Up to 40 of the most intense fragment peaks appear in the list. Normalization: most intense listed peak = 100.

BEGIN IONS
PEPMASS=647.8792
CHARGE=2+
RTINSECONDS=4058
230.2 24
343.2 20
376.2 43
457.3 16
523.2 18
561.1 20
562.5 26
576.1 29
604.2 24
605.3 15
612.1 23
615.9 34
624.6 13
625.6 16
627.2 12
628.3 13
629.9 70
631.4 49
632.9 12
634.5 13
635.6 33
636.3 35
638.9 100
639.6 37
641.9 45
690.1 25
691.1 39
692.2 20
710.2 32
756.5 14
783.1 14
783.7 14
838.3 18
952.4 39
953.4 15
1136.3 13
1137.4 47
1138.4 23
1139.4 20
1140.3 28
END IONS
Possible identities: {"(+229.16)-INFSNNK(+229.16)": 0.95}
Mods: a TMT 6/10/11-plex tag on the N-terminus and a TMT 6/10/11-plex tag on K7
Molecular formula: C52[13C]8H97N13[15N]2O16
Calculated mass: 1293.7447 Da
Mass error: -0.6 ppm
Share of listed intensity explained: 36%
Backbone bonds with an ion: 4 of 6
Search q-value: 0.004
Ions assigned: [(638.9, "precursor-H2O++"), (376.2, "y1"), (691.1, "y4"), (952.4, "y6"), (639.6, "precursor-NH3++"), (576.1, "a3"), (604.2, "y3 or b3"), (343.2, "b1"), (692.2, "y4 M+1"), (838.3, "y5"), (457.3, "b2"), (953.4, "y6 M+1")]

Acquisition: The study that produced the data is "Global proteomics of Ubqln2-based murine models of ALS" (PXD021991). The study covers Homo sapiens and Mus musculus. Experimental condition: material: hippocampus; tmt channels: Ubqln2 knockout and wild type littermates mixed; method: TMT10-plex SPS-MS3, Orbitrap Fusion; fraction: 5. The sample was digested using trypsin. Fragmentation method: CID. Fragment tolerance: 0.5 m/z.